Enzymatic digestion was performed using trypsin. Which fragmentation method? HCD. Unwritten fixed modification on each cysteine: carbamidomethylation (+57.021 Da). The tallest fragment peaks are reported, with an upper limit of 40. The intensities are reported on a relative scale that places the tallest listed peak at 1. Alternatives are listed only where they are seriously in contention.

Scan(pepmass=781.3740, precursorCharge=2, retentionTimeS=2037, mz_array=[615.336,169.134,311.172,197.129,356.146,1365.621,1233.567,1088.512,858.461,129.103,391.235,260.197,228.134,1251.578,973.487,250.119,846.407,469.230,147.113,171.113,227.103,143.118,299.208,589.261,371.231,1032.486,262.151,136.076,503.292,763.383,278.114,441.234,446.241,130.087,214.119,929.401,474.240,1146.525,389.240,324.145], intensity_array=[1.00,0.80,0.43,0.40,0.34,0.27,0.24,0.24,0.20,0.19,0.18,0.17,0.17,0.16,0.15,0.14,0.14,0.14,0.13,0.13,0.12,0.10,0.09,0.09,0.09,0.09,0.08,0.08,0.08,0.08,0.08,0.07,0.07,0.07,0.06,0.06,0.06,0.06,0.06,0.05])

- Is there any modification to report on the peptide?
  No, none.

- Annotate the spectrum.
  147.113  y1 +K
260.197  y2 +I
389.240  y3 +E
615.336  y5 +PE
858.461  y8 +GSV
973.487  y9 +D
1088.512  y10 +D
1251.578  y11 +Y
1365.621  y12 +N
197.129  b2 +PV
311.172  b3 +N
474.240  b4 +Y
589.261  b5 +D
129.103  y1-H2O
130.087  y1-NH3
371.231  y3-H2O
1233.567  y11-H2O
929.401  b9-H2O
169.134  a2
446.241  a4
214.119  internal VN
227.103  internal PE
250.119  internal NY-CO
278.114  internal NY
356.146  internal PEE
469.230  internal PEEI
136.076  imm Y

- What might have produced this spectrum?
  PVNYDDGSVPEEIK
Estimated probability: 99%

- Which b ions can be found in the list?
  b2, b3, b4 and b5.

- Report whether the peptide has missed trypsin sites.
  The peptide contains none.

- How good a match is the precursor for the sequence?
  Error +1.7 ppm vs. calculated m/z 781.3727.

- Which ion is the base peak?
  m/z: 615.336 | Ion: y5 | Description: the last 5 residues (PEEIK), charge 1+